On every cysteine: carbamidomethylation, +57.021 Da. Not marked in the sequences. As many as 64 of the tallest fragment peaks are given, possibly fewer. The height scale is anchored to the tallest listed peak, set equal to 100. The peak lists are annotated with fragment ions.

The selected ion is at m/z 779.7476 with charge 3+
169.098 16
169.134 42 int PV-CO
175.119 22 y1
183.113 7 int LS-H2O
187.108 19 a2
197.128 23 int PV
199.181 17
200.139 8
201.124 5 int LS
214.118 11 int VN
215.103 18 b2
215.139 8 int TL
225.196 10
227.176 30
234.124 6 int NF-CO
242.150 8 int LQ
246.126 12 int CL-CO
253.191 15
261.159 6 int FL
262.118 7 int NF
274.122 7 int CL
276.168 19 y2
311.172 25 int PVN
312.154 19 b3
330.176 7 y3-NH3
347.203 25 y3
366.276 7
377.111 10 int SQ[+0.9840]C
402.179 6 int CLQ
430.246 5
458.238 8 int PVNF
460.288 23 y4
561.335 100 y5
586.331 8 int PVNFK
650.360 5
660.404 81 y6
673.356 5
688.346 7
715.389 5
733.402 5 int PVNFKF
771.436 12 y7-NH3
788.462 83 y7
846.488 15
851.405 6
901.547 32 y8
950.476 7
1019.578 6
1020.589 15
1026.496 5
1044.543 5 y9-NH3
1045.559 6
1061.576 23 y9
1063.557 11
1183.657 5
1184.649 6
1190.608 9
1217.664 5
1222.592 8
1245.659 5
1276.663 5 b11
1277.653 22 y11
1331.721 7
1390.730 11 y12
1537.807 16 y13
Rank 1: VDPVNFKFLSQ[+0.9840]CLQVTLATR
Match confidence: confident
Formula: C105H169N27O31S
Theoretical neutral mass: 2336.2199 Da
Precursor error: +0.5 ppm
Bond coverage: 14 of 19
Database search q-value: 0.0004
Protein match: Hemoglobin alpha, subunit D (HBAD, B5FXM1)
Protein's organism: Taeniopygia guttata

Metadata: The sample comes from Taeniopygia guttata. Recorded for this sample: run type: fraction series; extract: RIPA buffer protein extract, SDS-PAGE in-gel tryptic digest. Digest: trypsin. Fragmentation was carried out by HCD, with Q Exactive as the instrument.